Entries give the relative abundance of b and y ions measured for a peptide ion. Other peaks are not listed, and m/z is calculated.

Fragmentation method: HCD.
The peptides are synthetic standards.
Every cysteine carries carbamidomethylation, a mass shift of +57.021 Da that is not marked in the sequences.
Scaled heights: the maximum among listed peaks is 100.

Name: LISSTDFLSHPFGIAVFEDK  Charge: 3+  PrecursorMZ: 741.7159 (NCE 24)
147.113 | 1 <y1> / 227.175 | 23 <b2> / 262.140 | 2 <y2> / 314.207 | 4 <b3> / 401.239 | 1 <b4> / 538.251 | 1 <y4> / 561.795 | 1 <y10 2+> / 617.314 | 1 <b6> / 630.325 | 1 <y11 2+> / 637.319 | 1 <y5> /
673.841 | 2 <y12 2+> / 708.356 | 1 <y6> / 730.383 | 4 <y13 2+> / 803.917 | 3 <y14 2+> / 861.430 | 5 <y15 2+> / 878.462 | 1 <y8> / 911.954 | 6 <y16 2+> / 955.470 | 9 <y17 2+> / 998.986 | 100 <y18 2+> / 1055.528 | 5 <y19 2+> /
1122.583 | 5 <y10> / 1259.642 | 1 <y11> / 1346.674 | 1 <y12>

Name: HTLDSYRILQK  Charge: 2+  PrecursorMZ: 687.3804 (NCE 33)
147.113 | 22 <y1> / 239.114 | 100 <b2> / 275.171 | 9 <y2> / 388.255 | 11 <y3> / 437.214 | 11 <b7 2+> / 501.340 | 6 <y4> / 614.328 | 16 <b10 2+> / 657.441 | 6 <y5>

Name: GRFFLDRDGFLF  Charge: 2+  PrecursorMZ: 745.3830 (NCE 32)
166.086 | 17 <y1> / 214.130 | 25 <b2> / 279.170 | 23 <y2> / 361.198 | 4 <b3> / 446.743 | 11 <b7 2+> / 504.257 | 100 <b8 2+> / 508.267 | 6 <b4> / 532.767 | 9 <b9 2+> / 598.287 | 4 <y5> / 606.301 | 21 <b10 2+> /
621.351 | 10 <b5> / 662.844 | 35 <b11 2+> / 716.872 | 5 <y11 2+> / 736.378 | 95 <b6> / 754.388 | 73 <y6> / 869.415 | 15 <y7> / 982.499 | 18 <y8> / 1129.568 | 24 <y9> / 1276.636 | 36 <y10>

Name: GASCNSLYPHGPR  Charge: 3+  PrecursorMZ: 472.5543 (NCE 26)
129.066 | 28 <b2> / 175.119 | 5 <y1> / 216.098 | 13 <b3> / 233.630 | 5 <y4 2+> / 272.172 | 4 <y2> / 282.156 | 39 <y5 2+> / 329.193 | 21 <y3> / 363.688 | 29 <y6 2+> / 420.230 | 14 <y7 2+> / 463.746 | 46 <y8 2+> /
466.252 | 22 <y4> / 520.767 | 58 <y9 2+> / 563.305 | 100 <y5> / 600.783 | 45 <y10 2+> / 644.299 | 92 <y11 2+> / 726.368 | 30 <y6> / 839.452 | 10 <y7> / 926.484 | 4 <y8> / 1040.527 | 10 <y9>

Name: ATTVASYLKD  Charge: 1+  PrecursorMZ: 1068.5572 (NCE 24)
262.140 | 21 <y2> / 373.208 | 19 <b4> / 375.224 | 16 <y3> / 444.245 | 21 <b5> / 531.277 | 30 <b6> / 538.287 | 61 <y4> / 625.319 | 72 <y5> / 694.341 | 77 <b7> / 696.356 | 62 <y6> / 795.425 | 13 <y7> /
807.425 | 100 <b8> / 896.472 | 20 <y8>

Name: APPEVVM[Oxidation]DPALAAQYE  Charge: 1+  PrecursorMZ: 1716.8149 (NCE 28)
169.097 | 7 <b2> / 266.150 | 2 <b3> / 395.193 | 5 <b4> / 439.182 | 2 <y3> / 494.261 | 23 <b5> / 510.219 | 3 <y4> / 581.257 | 4 <y5> / 593.329 | 28 <b6> / 694.341 | 7 <y6> / 740.365 | 29 <b7> /
765.378 | 2 <y7> / 855.392 | 95 <b8> / 862.430 | 100 <y8> / 952.444 | 12 <b9> / 977.457 | 13 <y9> / 1023.482 | 32 <b10> / 1124.493 | 10 <y10> / 1136.566 | 62 <b11> / 1207.603 | 62 <b12> / 1223.561 | 4 <y11> /
1278.640 | 33 <b13> / 1406.698 | 23 <b14> / 1548.725 | 9 <y14> / 1569.762 | 14 <b15> / 1645.778 | 8 <y15>

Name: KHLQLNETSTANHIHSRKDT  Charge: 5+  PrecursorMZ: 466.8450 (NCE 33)
120.066 | 29 <y1> / 127.087 | 1 <b3 3+> / 133.584 | 1 <b2 2+> / 190.126 | 17 <b3 2+> / 254.156 | 18 <b4 2+> / 266.161 | 36 <b2> / 286.159 | 2 <y7 3+> / 303.664 | 4 <y5 2+> / 310.698 | 10 <b5 2+> / 322.179 | 2 <b8 3+> /
331.846 | 11 <y8 3+> / 351.189 | 4 <b9 3+> / 363.187 | 11 <y3> / 367.719 | 23 <b6 2+> / 369.860 | 5 <y9 3+> / 372.193 | 29 <y6 2+> / 379.245 | 32 <b3> / 393.539 | 12 <y10 3+> / 427.222 | 27 <y11 3+> / 428.735 | 24 <y7 2+> /
432.240 | 24 <b7 2+> / 456.232 | 32 <y12 3+> / 482.764 | 9 <b8 2+> / 489.915 | 6 <y13 3+> / 497.265 | 52 <y8 2+> / 507.304 | 38 <b4> / 519.289 | 7 <y4> / 526.280 | 3 <b9 2+> / 532.929 | 2 <y14 3+> / 554.286 | 62 <y9 2+> /
589.805 | 100 <y10 2+> / 606.321 | 36 <y5> / 620.388 | 19 <b5> / 640.329 | 80 <y11 2+> / 683.845 | 98 <y12 2+> / 734.369 | 30 <y13 2+> / 743.379 | 56 <y6> / 798.890 | 6 <y14 2+> / 855.911 | 4 <y15 2+> / 856.464 | 18 <y7> /
863.473 | 4 <b7> / 993.522 | 3 <y8>

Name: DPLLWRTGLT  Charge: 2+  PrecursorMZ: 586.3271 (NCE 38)
120.066 | 9 <y1> / 213.087 | 39 <b2> / 233.150 | 2 <y2> / 326.171 | 52 <b3> / 391.219 | 1 <y4> / 391.221 | 1 <b6 2+> / 439.255 | 9 <b4> / 470.256 | 1 <b8 2+> / 528.814 | 1 <y9 2+> / 547.320 | 20 <y5> /
625.334 | 1 <b5> / 733.399 | 100 <y6> / 781.436 | 1 <b6> / 846.483 | 81 <y7> / 939.505 | 6 <b8> / 959.567 | 33 <y8> / 1052.589 | 2 <b9> / 1056.620 | 1 <y9>

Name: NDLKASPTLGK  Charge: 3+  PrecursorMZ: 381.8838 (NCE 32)
147.113 | 56 <y1> / 159.113 | 15 <y3 2+> / 204.134 | 100 <y2> / 230.077 | 15 <b2> / 315.166 | 6 <b6 2+> / 317.218 | 63 <y3> / 343.161 | 8 <b3> / 401.245 | 11 <y8 2+> / 414.217 | 3 <b8 2+> / 418.266 | 40 <y4> /
471.256 | 7 <b4> / 515.319 | 38 <y5> / 542.293 | 5 <b5> / 602.351 | 16 <y6> / 629.325 | 8 <b6> / 673.388 | 27 <y7> / 801.483 | 6 <y8>

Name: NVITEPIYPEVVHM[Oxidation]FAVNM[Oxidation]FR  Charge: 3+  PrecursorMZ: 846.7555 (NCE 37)
175.119 | 11 <y1> / 214.119 | 100 <b2> / 322.187 | 3 <y2> / 327.203 | 21 <b3> / 428.250 | 3 <b4> / 583.266 | 6 <y4> / 592.771 | 5 <y9 2+> / 682.334 | 4 <y5> / 753.371 | 5 <y6> / 804.887 | 12 <y13 2+> /
886.418 | 6 <y14 2+> / 900.440 | 11 <y7> / 991.487 | 4 <y16 2+> / 1047.475 | 4 <y8> / 1156.589 | 5 <b10> / 1184.534 | 6 <y9> / 1283.602 | 3 <y10> / 1608.766 | 5 <y13>

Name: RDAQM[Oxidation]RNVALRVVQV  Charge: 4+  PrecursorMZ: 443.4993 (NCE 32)
118.086 | 25 <y1> / 246.145 | 1 <y2> / 272.135 | 7 <b2> / 296.808 | 2 <b7 3+> / 329.831 | 2 <b8 3+> / 343.172 | 6 <b3> / 387.687 | 7 <b6 2+> / 443.239 | 100 <b11 3+> / 444.709 | 34 <b7 2+> / 471.231 | 3 <b4> /
476.261 | 41 <b12 3+> / 494.243 | 18 <b8 2+> / 500.621 | 16 <y13 3+> / 509.284 | 60 <b13 3+> / 529.762 | 9 <b9 2+> / 551.970 | 40 <b14 3+> / 586.304 | 2 <b10 2+> / 600.383 | 2 <y5> / 713.467 | 2 <y6>

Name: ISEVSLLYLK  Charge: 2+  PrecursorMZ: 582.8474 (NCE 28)
147.113 | 11 <y1> / 201.123 | 51 <b2> / 260.197 | 10 <y2> / 330.166 | 19 <b3> / 423.260 | 20 <y3> / 429.234 | 9 <b4> / 516.266 | 3 <b5> / 526.305 | 2 <y9 2+> / 536.344 | 17 <y4> / 629.350 | 4 <b6> /
649.428 | 14 <y5> / 736.460 | 70 <y6> / 742.435 | 2 <b7> / 835.529 | 48 <y7> / 905.498 | 2 <b8> / 964.571 | 76 <y8> / 1051.603 | 100 <y9>

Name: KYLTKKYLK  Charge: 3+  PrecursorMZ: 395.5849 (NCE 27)
147.113 | 21 <y1> / 260.197 | 6 <y2> / 276.181 | 8 <y4 2+> / 292.166 | 3 <b2> / 340.229 | 3 <y5 2+> / 381.747 | 5 <b6 2+> / 390.753 | 10 <y6 2+> / 405.250 | 6 <b3> / 423.260 | 22 <y3> / 447.295 | 24 <y7 2+> /
463.279 | 4 <b7 2+> / 506.297 | 5 <b4> / 519.821 | 38 <b8 2+> / 528.826 | 100 <y8 2+> / 551.355 | 20 <y4> / 634.392 | 15 <b5> / 679.450 | 6 <y5> / 762.487 | 4 <b6> / 780.498 | 20 <y6> / 893.582 | 3 <y7>